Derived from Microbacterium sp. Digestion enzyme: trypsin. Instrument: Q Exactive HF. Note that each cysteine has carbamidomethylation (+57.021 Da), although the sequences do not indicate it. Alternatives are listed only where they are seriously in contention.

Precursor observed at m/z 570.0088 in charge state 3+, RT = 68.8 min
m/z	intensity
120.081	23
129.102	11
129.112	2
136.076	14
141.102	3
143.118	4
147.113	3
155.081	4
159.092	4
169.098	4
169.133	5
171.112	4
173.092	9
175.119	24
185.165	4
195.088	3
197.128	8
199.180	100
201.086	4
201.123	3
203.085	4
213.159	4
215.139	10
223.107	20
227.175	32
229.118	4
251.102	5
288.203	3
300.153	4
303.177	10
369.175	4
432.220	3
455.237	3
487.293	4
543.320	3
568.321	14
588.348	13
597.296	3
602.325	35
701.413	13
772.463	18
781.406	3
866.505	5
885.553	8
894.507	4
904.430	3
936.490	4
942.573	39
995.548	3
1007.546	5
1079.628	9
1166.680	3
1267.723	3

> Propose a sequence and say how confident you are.
LILTTSHGLALTQALR (near certain)

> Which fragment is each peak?
175.119 y1
288.203 y2
487.293 y4
588.348 y5
772.463 y7
885.553 y8
942.573 y9
1079.628 y10
1166.680 y11
1267.723 y12
227.175 b2
199.180 a2
143.118 int. GL-CO
171.112 int. GL
195.088 int. HG
197.128 int. LT-H2O
215.139 int. LT
129.112 Imm-R
Further peaks fit a co-eluting peptide: FLHGLPGVDAVGLEQR, charge 3, m/z 569.98; its peaks: y2 303.177, y3 432.220, b4 455.237, b5 568.321, y5 602.325, b9 936.490